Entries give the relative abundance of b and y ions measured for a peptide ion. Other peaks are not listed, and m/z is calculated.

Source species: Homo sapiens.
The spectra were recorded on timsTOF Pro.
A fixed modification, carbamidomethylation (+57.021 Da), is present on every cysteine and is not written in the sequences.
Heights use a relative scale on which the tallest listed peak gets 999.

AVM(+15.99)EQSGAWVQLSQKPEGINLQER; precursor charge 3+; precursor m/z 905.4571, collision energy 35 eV
304.162, 347 <y2>
318.148, 583 <b3>
415.230, 83 <y7++>
432.220, 284 <y3>
447.191, 506 <b4>
575.249, 389 <b5>
659.347, 347 <y5>
662.281, 465 <b6>
699.870, 645 <y12++>
719.303, 76 <b7>
756.412, 624 <y13++>
772.431, 416 <y6>
790.340, 278 <b8>
820.442, 160 <y14++>
869.976, 402 <y15++>
943.459, 520 <b17++>
958.495, 389 <y8>
963.016, 305 <y16++>
998.534, 999 <y17++>
1027.045, 465 <y18++>
1028.512, 146 <b19++>
1055.548, 139 <y9>
1070.561, 860 <y19++>
1134.590, 368 <y20++>
1199.111, 389 <y21++>
1203.546, 83 <b11>
1272.629, 402 <y22++>

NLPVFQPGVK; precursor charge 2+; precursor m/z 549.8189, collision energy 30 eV
228.134, 153 <b2>
303.203, 100 <y3>
325.187, 148 <b3>
400.255, 999 <y4>
528.314, 283 <y5>
675.382, 488 <y6>
774.451, 183 <y7>
871.504, 641 <y8>

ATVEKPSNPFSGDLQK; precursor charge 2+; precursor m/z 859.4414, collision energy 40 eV
272.160, 529 <b3>
275.171, 623 <y2>
529.298, 576 <b5>
647.336, 940 <y6>
794.404, 729 <y7>
827.426, 999 <b8>
891.457, 435 <y8>
1005.500, 505 <y9>
1071.547, 435 <b10>
1189.585, 353 <y11>
1317.680, 435 <y12>
1330.627, 153 <b13>

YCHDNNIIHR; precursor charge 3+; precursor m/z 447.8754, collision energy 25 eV
312.178, 720 <y2>
425.262, 999 <y3>
690.230, 909 <b5>
766.432, 360 <y6>
804.273, 459 <b6>

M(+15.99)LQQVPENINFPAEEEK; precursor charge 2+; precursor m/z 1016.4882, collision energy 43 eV
389.185, 639 <b3>
517.244, 999 <b4>
605.278, 622 <y5>
616.312, 934 <b5>
702.330, 934 <y6>
713.365, 786 <b6>
842.408, 360 <b7>
1183.578, 737 <b10>
1190.569, 688 <y10>
1416.664, 393 <y12>
1515.733, 802 <y13>

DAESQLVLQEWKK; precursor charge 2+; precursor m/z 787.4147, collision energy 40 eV
275.208, 541 <y2>
316.114, 381 <b3>
461.287, 511 <y3>
531.205, 458 <b5>
590.330, 389 <y4>
644.289, 724 <b6>
718.388, 671 <y5>
831.472, 999 <y6>
856.441, 282 <b8>
930.541, 397 <y7>
1043.625, 84 <y8>
1171.683, 99 <y9>
1258.715, 503 <y10>